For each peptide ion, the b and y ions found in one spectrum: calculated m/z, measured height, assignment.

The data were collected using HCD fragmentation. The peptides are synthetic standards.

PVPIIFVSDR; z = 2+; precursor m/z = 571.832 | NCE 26
- add_peak(175.119, 2) (y1)
- add_peak(197.128, 27) (b2)
- add_peak(290.146, 1) (y2)
- add_peak(294.181, 1) (b3)
- add_peak(368.703, 1) (y6^2)
- add_peak(377.178, 3) (y3)
- add_peak(407.265, 2) (b4)
- add_peak(473.771, 100) (y8^2)
- add_peak(476.246, 4) (y4)
- add_peak(520.349, 1) (b5)
- add_peak(523.306, 3) (y9^2)
- add_peak(623.315, 15) (y5)
- add_peak(667.418, 1) (b6)
- add_peak(736.399, 28) (y6)
- add_peak(849.483, 5) (y7)
- add_peak(946.536, 82) (y8)
- add_peak(1045.604, 1) (y9)

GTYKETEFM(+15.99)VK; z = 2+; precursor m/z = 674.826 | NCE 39
- add_peak(147.113, 100) (y1)
- add_peak(159.076, 25) (b2)
- add_peak(246.181, 72) (y2)
- add_peak(393.217, 53) (y3)
- add_peak(450.235, 5) (b4)
- add_peak(514.260, 23) (y8^2)
- add_peak(540.285, 48) (y4)
- add_peak(579.277, 38) (b5)
- add_peak(669.328, 17) (y5)
- add_peak(680.325, 19) (b6)
- add_peak(770.375, 61) (y6)
- add_peak(809.368, 53) (b7)
- add_peak(899.418, 77) (y7)
- add_peak(956.436, 33) (b8)
- add_peak(1027.513, 32) (y8)
- add_peak(1190.576, 6) (y9)

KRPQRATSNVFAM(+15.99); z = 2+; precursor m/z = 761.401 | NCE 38
- add_peak(166.053, 94) (y1)
- add_peak(237.090, 58) (y2)
- add_peak(285.203, 66) (b2)
- add_peak(384.159, 13) (y3)
- add_peak(520.291, 58) (b9^2)
- add_peak(569.826, 48) (b10^2)
- add_peak(643.360, 91) (b11^2)
- add_peak(678.878, 100) (b12^2)
- add_peak(697.354, 36) (y12^2)
- add_peak(1237.599, 25) (y11)

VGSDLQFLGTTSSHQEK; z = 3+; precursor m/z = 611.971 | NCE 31
- add_peak(147.113, 32) (y1)
- add_peak(157.097, 46) (b2)
- add_peak(244.129, 12) (b3)
- add_peak(271.140, 4) (y4^2)
- add_peak(276.155, 5) (y2)
- add_peak(358.172, 5) (y6^2)
- add_peak(359.156, 13) (b4)
- add_peak(404.214, 11) (y3)
- add_peak(408.696, 11) (y7^2)
- add_peak(459.220, 13) (y8^2)
- add_peak(472.240, 7) (b5)
- add_peak(487.731, 30) (y9^2)
- add_peak(541.273, 15) (y4)
- add_peak(544.273, 20) (y10^2)
- add_peak(600.299, 21) (b6)
- add_peak(617.807, 29) (y11^2)
- add_peak(628.305, 17) (y5)
- add_peak(681.836, 19) (y12^2)
- add_peak(715.337, 32) (y6)
- add_peak(738.378, 23) (y13^2)
- add_peak(747.367, 19) (b7)
- add_peak(795.892, 16) (y14^2)
- add_peak(816.385, 33) (y7)
- add_peak(839.408, 28) (y15^2)
- add_peak(867.918, 64) (y16^2)
- add_peak(917.432, 22) (y8)
- add_peak(974.454, 100) (y9)
- add_peak(1087.538, 35) (y10)
- add_peak(1234.606, 29) (y11)

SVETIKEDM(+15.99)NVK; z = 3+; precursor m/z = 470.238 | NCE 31
- add_peak(147.113, 23) (y1)
- add_peak(187.108, 51) (b2)
- add_peak(246.181, 7) (y2)
- add_peak(316.150, 3) (b3)
- add_peak(360.224, 3) (y3)
- add_peak(440.216, 33) (y7^2)
- add_peak(496.758, 23) (y8^2)
- add_peak(507.260, 12) (y4)
- add_peak(547.282, 32) (y9^2)
- add_peak(611.803, 100) (y10^2)
- add_peak(622.286, 11) (y5)
- add_peak(661.337, 7) (y11^2)
- add_peak(751.329, 34) (y6)
- add_peak(879.424, 31) (y7)
- add_peak(992.508, 6) (y8)

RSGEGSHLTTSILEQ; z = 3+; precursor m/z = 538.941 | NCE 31
- add_peak(147.076, 100) (y1)
- add_peak(276.119, 14) (y2)
- add_peak(356.162, 22) (b7^2)
- add_peak(389.203, 4) (y3)
- add_peak(412.704, 30) (b8^2)
- add_peak(430.204, 2) (b4)
- add_peak(463.228, 41) (b9^2)
- add_peak(513.752, 33) (b10^2)
- add_peak(557.268, 77) (b11^2)
- add_peak(574.258, 3) (b6)
- add_peak(613.810, 28) (b12^2)
- add_peak(670.352, 27) (b13^2)
- add_peak(711.317, 13) (b7)
- add_peak(734.873, 11) (b14^2)
- add_peak(824.401, 13) (b8)
- add_peak(925.449, 4) (b9)
- add_peak(1026.496, 1) (b10)
- add_peak(1113.528, 3) (b11)
- add_peak(1226.612, 3) (b12)

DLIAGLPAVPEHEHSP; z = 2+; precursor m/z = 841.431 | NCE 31
- add_peak(116.071, 5) (y1)
- add_peak(229.118, 33) (b2)
- add_peak(340.162, 6) (y3)
- add_peak(342.202, 27) (b3)
- add_peak(413.239, 6) (b4)
- add_peak(470.261, 59) (b5)
- add_peak(550.262, 22) (y10^2)
- add_peak(583.345, 15) (b6)
- add_peak(606.263, 8) (y5)
- add_peak(670.833, 5) (y13^2)
- add_peak(735.306, 8) (y6)
- add_peak(832.358, 62) (y7)
- add_peak(931.427, 7) (y8)
- add_peak(1002.464, 13) (y9)
- add_peak(1099.517, 100) (y10)
- add_peak(1269.622, 10) (y12)
- add_peak(1340.659, 4) (y13)

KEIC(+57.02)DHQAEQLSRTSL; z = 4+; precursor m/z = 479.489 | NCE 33
- add_peak(110.071, 7) (imm. H)
- add_peak(132.102, 20) (y1)
- add_peak(219.134, 5) (y2)
- add_peak(258.145, 3) (b2)
- add_peak(282.161, 1) (y5^2)
- add_peak(320.182, 2) (y3)
- add_peak(338.703, 2) (y6^2)
- add_peak(371.229, 3) (b3)
- add_peak(392.176, 6) (b6^2)
- add_peak(456.206, 36) (b7^2)
- add_peak(476.283, 9) (y4)
- add_peak(491.724, 37) (b8^2)
- add_peak(515.576, 1) (y13^3)
- add_peak(532.591, 1) (b13^3)
- add_peak(556.245, 43) (b9^2)
- add_peak(563.315, 100) (y5)
- add_peak(620.275, 18) (b10^2)
- add_peak(646.286, 3) (b5)
- add_peak(676.399, 27) (y6)
- add_peak(783.345, 10) (b6)
- add_peak(804.457, 2) (y7)
- add_peak(911.404, 2) (b7)
- add_peak(1111.484, 2) (b9)

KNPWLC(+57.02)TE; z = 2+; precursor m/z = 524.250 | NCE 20
- add_peak(148.060, 40) (y1)
- add_peak(243.145, 26) (b2)
- add_peak(249.108, 100) (y2)
- add_peak(320.184, 4) (b5^2)
- add_peak(340.198, 3) (b3)
- add_peak(400.200, 10) (b6^2)
- add_peak(409.139, 68) (y3)
- add_peak(450.723, 11) (b7^2)
- add_peak(522.223, 23) (y4)
- add_peak(526.277, 30) (b4)
- add_peak(639.361, 70) (b5)
- add_peak(799.392, 77) (b6)
- add_peak(805.355, 51) (y6)
- add_peak(900.440, 43) (b7)